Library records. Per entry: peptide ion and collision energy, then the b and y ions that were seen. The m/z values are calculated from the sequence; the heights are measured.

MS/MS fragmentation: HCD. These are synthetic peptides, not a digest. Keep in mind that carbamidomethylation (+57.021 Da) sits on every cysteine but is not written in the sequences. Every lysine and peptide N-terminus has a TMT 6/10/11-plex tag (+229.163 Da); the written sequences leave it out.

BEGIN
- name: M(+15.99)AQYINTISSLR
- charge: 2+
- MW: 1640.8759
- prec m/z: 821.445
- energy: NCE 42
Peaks
- mz=175.119 int=100 y1
- mz=288.203 int=15 y2
- mz=375.235 int=12 y3
- mz=377.206 int=15 b1
- mz=448.243 int=3 b2
- mz=462.267 int=19 y4
- mz=575.351 int=18 y5
- mz=576.301 int=17 b3
- mz=739.365 int=16 b4
- mz=790.442 int=22 y7
- mz=852.449 int=7 b5
- mz=903.526 int=22 y8
- mz=966.492 int=4 b6
- mz=1066.589 int=16 y9
- mz=1194.648 int=11 y10
- mz=1265.685 int=26 y11
END

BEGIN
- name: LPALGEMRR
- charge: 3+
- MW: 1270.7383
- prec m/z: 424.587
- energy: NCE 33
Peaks
- mz=175.119 int=40 y1
- mz=231.634 int=72 y3++
- mz=296.155 int=3 y4++
- mz=324.666 int=10 y5++
- mz=331.220 int=2 y2
- mz=343.254 int=67 b1
- mz=381.208 int=8 y6++
- mz=416.727 int=3 y7++
- mz=440.307 int=5 b2
- mz=462.261 int=7 y3
- mz=465.253 int=100 y8++
- mz=511.344 int=95 b3
- mz=549.321 int=13 b8++
- mz=591.303 int=2 y4
- mz=624.428 int=7 b4
- mz=648.325 int=12 y5
- mz=681.450 int=7 b5
- mz=761.409 int=2 y6
- mz=810.492 int=10 b6
- mz=832.446 int=2 y7
- mz=929.499 int=3 y8
END

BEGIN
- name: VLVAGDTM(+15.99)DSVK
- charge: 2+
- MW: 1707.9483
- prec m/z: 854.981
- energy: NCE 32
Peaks
- mz=329.239 int=100 b1
- mz=376.276 int=70 y1
- mz=442.323 int=100 b2
- mz=475.344 int=15 y2
- mz=541.391 int=90 b3
- mz=562.376 int=100 y3
- mz=612.428 int=45 b4
- mz=669.450 int=10 b5
- mz=677.403 int=10 y4
- mz=784.477 int=50 b6
- mz=885.524 int=10 b7
- mz=925.486 int=15 y6
- mz=1097.535 int=15 y8
- mz=1147.587 int=15 b9
- mz=1168.572 int=20 y9
- mz=1267.640 int=10 y10
- mz=1380.724 int=15 y11
END

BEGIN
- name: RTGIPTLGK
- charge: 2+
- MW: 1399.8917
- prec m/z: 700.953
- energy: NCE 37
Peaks
- mz=376.276 int=48 y1
- mz=386.271 int=45 b1
- mz=433.297 int=39 y2
- mz=487.319 int=10 b2
- mz=513.319 int=5 b8++
- mz=544.340 int=8 b3
- mz=546.381 int=18 y3
- mz=647.429 int=6 y4
- mz=657.424 int=26 b4
- mz=744.482 int=100 y5
- mz=857.566 int=5 y6
- mz=914.587 int=13 y7
- mz=968.609 int=5 b7
- mz=1015.635 int=27 y8
- mz=1025.630 int=11 b8
END

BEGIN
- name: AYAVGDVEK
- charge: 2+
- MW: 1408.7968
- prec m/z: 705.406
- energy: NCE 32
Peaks
- mz=301.207 int=78 b1
- mz=376.276 int=63 y1
- mz=464.271 int=67 b2
- mz=505.318 int=34 y2
- mz=535.308 int=92 b3
- mz=555.306 int=1 y8++
- mz=604.387 int=100 y3
- mz=634.376 int=66 b4
- mz=691.398 int=15 b5
- mz=719.414 int=18 y4
- mz=776.435 int=95 y5
- mz=806.425 int=99 b6
- mz=875.504 int=51 y6
- mz=905.493 int=21 b7
- mz=946.541 int=50 y7
- mz=1034.536 int=30 b8
- mz=1109.604 int=49 y8
END

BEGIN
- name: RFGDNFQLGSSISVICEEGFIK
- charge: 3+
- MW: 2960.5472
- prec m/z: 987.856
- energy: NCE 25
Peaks
- mz=376.276 int=67 y1
- mz=489.360 int=33 y2
- mz=604.325 int=11 b8++
- mz=636.428 int=11 y3
- mz=676.351 int=17 b10++
- mz=693.450 int=44 y4
- mz=719.867 int=11 b11++
- mz=776.409 int=44 b12++
- mz=819.925 int=44 b13++
- mz=822.492 int=39 y5
- mz=869.460 int=94 b14++
- mz=926.002 int=100 b15++
- mz=934.505 int=33 y15++
- mz=951.535 int=67 y6
- mz=1006.017 int=33 b16++
- mz=1070.538 int=39 b17++
- mz=1111.566 int=61 y7
- mz=1135.060 int=72 b18++
- mz=1163.570 int=17 b19++
- mz=1224.650 int=50 y8
- mz=1237.105 int=28 b20++
- mz=1293.647 int=44 b21++
- mz=1323.718 int=17 y9
- mz=1410.750 int=22 y10
END

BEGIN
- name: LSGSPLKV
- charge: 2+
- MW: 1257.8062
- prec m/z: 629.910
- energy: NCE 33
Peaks
- mz=343.254 int=74 b1
- mz=430.286 int=27 b2
- mz=475.344 int=19 y2
- mz=487.308 int=11 b3
- mz=571.371 int=100 b7++
- mz=574.340 int=48 b4
- mz=588.428 int=5 y3
- mz=685.481 int=53 y4
- mz=772.513 int=8 y5
- mz=784.477 int=9 b6
- mz=829.534 int=19 y6
- mz=916.567 int=51 y7
END

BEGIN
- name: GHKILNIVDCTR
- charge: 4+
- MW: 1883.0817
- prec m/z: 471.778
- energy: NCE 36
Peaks
- mz=175.119 int=15 y1
- mz=212.629 int=23 b2++
- mz=261.174 int=13 b3+++
- mz=276.167 int=3 y2
- mz=287.192 int=2 b1
- mz=298.869 int=14 b4+++
- mz=336.564 int=10 b5+++
- mz=374.578 int=17 b6+++
- mz=391.258 int=90 b3++
- mz=412.273 int=4 b7+++
- mz=424.251 int=4 b2
- mz=436.197 int=31 y3
- mz=447.800 int=55 b4++
- mz=504.342 int=28 b5++
- mz=551.224 int=59 y4
- mz=561.363 int=100 b6++
- mz=570.664 int=1 b11+++
- mz=617.905 int=8 b7++
- mz=650.293 int=41 y5
- mz=763.377 int=9 y6
- mz=877.420 int=11 y7
- mz=990.504 int=2 y8
END

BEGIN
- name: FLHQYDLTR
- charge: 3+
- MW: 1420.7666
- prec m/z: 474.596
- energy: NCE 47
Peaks
- mz=175.119 int=28 y1
- mz=276.167 int=9 y2
- mz=314.194 int=2 b3++
- mz=377.239 int=100 b1
- mz=389.251 int=25 y3
- mz=490.323 int=53 b2
- mz=504.278 int=11 y4
- mz=627.382 int=7 b3
- mz=667.341 int=7 y5
- mz=795.400 int=2 y6
END

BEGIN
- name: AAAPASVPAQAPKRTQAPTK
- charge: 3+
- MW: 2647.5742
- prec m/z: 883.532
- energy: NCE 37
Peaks
- mz=301.207 int=45 b1
- mz=372.244 int=81 b2
- mz=376.276 int=22 y1
- mz=443.282 int=100 b3
- mz=477.323 int=6 y2
- mz=574.376 int=22 y3
- mz=611.371 int=14 b5
- mz=645.413 int=9 y4
- mz=698.403 int=25 b6
- mz=742.969 int=12 y9++
- mz=773.472 int=7 y5
- mz=778.488 int=7 y10++
- mz=797.472 int=32 b7
- mz=842.517 int=5 y11++
- mz=874.520 int=10 y6
- mz=894.525 int=7 b8
- mz=926.562 int=57 y13++
- mz=1019.612 int=9 y15++
- mz=1038.110 int=9 b17++
- mz=1103.657 int=69 y17++
- mz=1139.176 int=18 y18++
END

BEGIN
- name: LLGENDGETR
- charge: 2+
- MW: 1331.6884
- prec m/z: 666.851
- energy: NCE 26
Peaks
- mz=175.119 int=11 y1
- mz=276.167 int=83 y2
- mz=343.254 int=31 b1
- mz=456.338 int=17 b2
- mz=462.231 int=100 y4
- mz=513.360 int=4 b3
- mz=642.402 int=18 b4
- mz=691.301 int=13 y6
- mz=756.445 int=2 b5
- mz=871.472 int=75 b6
- mz=877.365 int=18 y8
- mz=928.494 int=2 b7
- mz=990.449 int=24 y9
- mz=1057.536 int=67 b8
- mz=1158.584 int=8 b9
END

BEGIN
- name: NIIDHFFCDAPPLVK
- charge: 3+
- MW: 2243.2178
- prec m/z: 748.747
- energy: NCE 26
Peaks
- mz=343.244 int=5 y4++
- mz=376.276 int=10 y1
- mz=391.771 int=100 y5++
- mz=411.737 int=18 b5++
- mz=457.297 int=1 b2
- mz=475.344 int=6 y2
- mz=485.271 int=23 b6++
- mz=558.806 int=15 b7++
- mz=570.381 int=2 b3
- mz=588.428 int=4 y3
- mz=638.821 int=11 b8++
- mz=685.481 int=26 y4
- mz=696.334 int=60 b9++
- mz=731.853 int=85 b10++
- mz=780.379 int=16 b11++
- mz=782.534 int=73 y5
- mz=822.467 int=9 b5
- mz=853.571 int=13 y6
- mz=885.448 int=3 b13++
- mz=934.982 int=2 b14++
- mz=968.598 int=7 y7
- mz=969.536 int=6 b6
- mz=1116.604 int=2 b7
- mz=1128.628 int=8 y8
- mz=1275.697 int=6 y9
- mz=1391.661 int=4 b9
- mz=1462.699 int=20 b10
END

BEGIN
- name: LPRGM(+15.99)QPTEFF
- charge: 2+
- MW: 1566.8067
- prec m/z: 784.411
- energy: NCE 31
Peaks
- mz=166.086 int=13 y1
- mz=313.155 int=30 y2
- mz=343.254 int=58 b1
- mz=400.736 int=4 b5++
- mz=442.197 int=3 y3
- mz=464.765 int=11 b6++
- mz=513.292 int=6 b7++
- mz=563.816 int=11 b8++
- mz=628.337 int=100 b9++
- mz=640.298 int=24 y5
- mz=653.430 int=3 b4
- mz=701.871 int=49 b10++
- mz=768.356 int=3 y6
- mz=800.465 int=4 b5
- mz=928.524 int=10 b6
- mz=1126.624 int=3 b8
- mz=1225.567 int=28 y10
- mz=1255.667 int=11 b9
END